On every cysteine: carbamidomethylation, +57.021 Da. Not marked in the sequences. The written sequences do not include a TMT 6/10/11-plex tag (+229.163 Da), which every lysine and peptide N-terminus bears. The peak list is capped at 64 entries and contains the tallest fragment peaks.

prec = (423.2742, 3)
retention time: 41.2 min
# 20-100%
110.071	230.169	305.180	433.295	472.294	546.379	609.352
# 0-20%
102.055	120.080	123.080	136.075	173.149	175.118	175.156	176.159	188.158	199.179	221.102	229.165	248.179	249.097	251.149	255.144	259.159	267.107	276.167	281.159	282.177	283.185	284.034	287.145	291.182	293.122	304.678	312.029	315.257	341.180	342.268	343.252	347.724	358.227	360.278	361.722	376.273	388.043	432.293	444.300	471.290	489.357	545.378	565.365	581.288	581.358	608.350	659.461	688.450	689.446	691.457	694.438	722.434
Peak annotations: y1 376.273, y2 433.295, y3 546.379, y4 659.461, b1 343.252, b2 472.294, b3 609.352, b3^2+ 305.180, b4 722.434, b4^2+ 361.722, a1 315.257, a2 444.300, a3 581.358, a4 694.438, int EH-18 249.097, int HL 251.149, int EH 267.107, E immonium 102.055, H immonium 110.071, whole tag 230.169
Putative IDs:
  IEHLIGK (99%)
Modifications: only the fixed ones
Formula: C53[13C]8H104N12[15N]2O14
Calculated mass: 1266.8066 Da
Precursor mass error: -4.6 ppm
Matched intensity: 84%
Backbone bonds with an ion: 6 of 6
From protein: Probable ATP-dependent RNA helicase DDX47 (Ddx47, Q9CWX9)
Precursor neutral mass: 1266.801 Da

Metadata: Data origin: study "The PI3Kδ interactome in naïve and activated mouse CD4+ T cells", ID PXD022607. The sample analysed here came from Mus musculus. Recorded for this sample: material: CD4+ T cell blasts; extract: streptavidin affinity purification; mixed: p110δ-AviTag vs control pull-down, unstimulated vs TCR-stimulated. Protein digestion was performed with trypsin. Run on Q Exactive Plus, fragmented with HCD.